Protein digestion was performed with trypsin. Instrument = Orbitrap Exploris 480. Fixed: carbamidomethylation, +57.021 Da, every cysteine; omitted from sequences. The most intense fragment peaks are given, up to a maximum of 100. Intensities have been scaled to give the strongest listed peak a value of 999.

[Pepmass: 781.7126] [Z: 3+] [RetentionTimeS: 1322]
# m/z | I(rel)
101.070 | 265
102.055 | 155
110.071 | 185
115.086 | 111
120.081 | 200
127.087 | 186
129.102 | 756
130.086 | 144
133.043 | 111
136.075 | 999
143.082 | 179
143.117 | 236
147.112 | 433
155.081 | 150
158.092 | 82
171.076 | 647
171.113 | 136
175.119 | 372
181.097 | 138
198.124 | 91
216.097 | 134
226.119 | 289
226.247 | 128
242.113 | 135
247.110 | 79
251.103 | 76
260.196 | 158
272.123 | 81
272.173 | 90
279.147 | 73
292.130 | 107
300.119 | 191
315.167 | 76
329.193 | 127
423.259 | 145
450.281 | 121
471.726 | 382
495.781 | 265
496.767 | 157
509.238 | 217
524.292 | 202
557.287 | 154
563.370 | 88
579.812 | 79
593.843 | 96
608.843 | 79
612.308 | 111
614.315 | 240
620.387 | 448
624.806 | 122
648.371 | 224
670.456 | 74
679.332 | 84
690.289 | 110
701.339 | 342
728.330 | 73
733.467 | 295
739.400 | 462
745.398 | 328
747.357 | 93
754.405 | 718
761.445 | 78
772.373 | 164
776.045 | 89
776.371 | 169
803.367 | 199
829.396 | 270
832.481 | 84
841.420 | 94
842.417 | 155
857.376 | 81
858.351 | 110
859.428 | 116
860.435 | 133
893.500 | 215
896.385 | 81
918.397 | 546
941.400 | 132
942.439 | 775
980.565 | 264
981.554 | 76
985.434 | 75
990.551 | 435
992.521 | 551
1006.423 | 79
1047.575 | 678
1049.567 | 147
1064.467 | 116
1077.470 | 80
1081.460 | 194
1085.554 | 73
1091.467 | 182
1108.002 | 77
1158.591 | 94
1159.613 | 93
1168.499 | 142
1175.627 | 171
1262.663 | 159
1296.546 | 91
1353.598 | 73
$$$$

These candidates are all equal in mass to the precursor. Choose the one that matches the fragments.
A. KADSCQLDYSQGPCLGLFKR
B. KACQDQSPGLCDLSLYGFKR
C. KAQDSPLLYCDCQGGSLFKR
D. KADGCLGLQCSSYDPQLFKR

Which one? A, KADSCQLDYSQGPCLGLFKR. Per candidate, the matched b and y ions number 20 for A, 3 for B, 4 for C and 5 for D.

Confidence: 0.99
Fragment assignments:
- 101.07: imm Q
- 120.08: imm F
- 133.04: imm C(cam)
- 136.08: imm Y
- 158.09: y1-NH3
- 175.12: y1
- 315.17: b3
- 450.28: y3
- 495.78: y8^2+
- 524.29: y9^2+
- 563.37: y4
- 579.81: y10-NH3^2+
- 620.39: y5
- 690.29: b6
- 733.47: y6
- 776.05: precursor-NH3^3+
- 803.37: b7
- 893.50: y7
- 918.40: b8
- 990.55: y8
- 1047.58: y9
- 1081.46: b9
- 1108.00: y19^2+
- 1158.59: y10-NH3
- 1168.50: b10
- 1175.63: y10
- 1262.66: y11
- 1296.55: b11